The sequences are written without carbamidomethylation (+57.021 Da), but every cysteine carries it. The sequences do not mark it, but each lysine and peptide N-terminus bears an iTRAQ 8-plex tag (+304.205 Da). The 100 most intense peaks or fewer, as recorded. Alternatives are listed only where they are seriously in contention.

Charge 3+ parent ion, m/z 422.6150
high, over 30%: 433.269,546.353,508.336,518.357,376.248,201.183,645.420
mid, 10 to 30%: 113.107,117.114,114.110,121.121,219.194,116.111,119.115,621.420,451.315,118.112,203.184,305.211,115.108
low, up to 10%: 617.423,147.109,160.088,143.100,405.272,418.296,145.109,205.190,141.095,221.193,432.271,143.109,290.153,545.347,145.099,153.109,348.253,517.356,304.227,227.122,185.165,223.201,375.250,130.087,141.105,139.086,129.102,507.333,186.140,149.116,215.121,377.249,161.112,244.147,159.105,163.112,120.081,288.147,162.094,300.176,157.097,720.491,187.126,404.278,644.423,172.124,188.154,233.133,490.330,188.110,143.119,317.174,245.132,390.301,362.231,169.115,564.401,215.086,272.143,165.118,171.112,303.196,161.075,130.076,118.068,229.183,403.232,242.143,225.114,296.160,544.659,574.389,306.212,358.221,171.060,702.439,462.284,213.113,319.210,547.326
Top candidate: AGLVIGK
Confidence: 99%
Calculated monoisotopic mass: 1264.8328 Da; Mass error: -7.6 ppm; Matched intensity: 69%; Backbone bonds with an ion: 6 of 6; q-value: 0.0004; Measured neutral mass: 1264.823 Da
Ion assignments:
451.315 → y1
508.336 → y2
621.420 → y3
720.491 → y4
376.248 → b1
433.269 → b2
546.353 → b3
645.420 → b4
490.330 → y2-H2O
348.253 → a1
405.272 → a2
518.357 → a3
617.423 → a4
143.119 → internal GL-CO
171.112 → internal GL
305.211 → whole tag
113.107 → tag reporter
114.110 → tag reporter
115.108 → tag reporter
116.111 → tag reporter
117.114 → tag reporter
118.112 → tag reporter
119.115 → tag reporter
121.121 → tag reporter
306.212 → whole tag M+1
377.249 → b1 M+1

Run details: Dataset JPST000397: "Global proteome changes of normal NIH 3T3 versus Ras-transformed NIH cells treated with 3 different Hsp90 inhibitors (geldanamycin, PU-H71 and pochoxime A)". Species: Mus musculus. An isogenic pair of normal and Ras-transformed NIH-3T3 mouse fibroblasts was used to test how three chemically different Hsp90 inhibitors (geldanamycin, PU-H71, pochoxime A) change the proteome, and whether transformed cells are more sensitive. Cells were treated at IC25 doses or with DMSO for 24 h, and the eight conditions were multiplexed with iTRAQ 8-plex in three biological experiments, each fractionated before LC-MS/MS. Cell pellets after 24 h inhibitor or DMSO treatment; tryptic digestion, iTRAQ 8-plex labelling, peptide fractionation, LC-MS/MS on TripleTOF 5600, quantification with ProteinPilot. Conditions of this sample: material: cultured fibroblast cells; time: 24 h treatment; medium: DMEM with 10% fetal bovine serum; mixed in run: normal NIH-3T3 and Ras-transformed NIH-3T3 cells treated with vehicle (DMSO), geldanamycin, PU-H71 or pochoxime A. Proteolysis: trypsin. The mass spectrometer was TripleTOF 5600.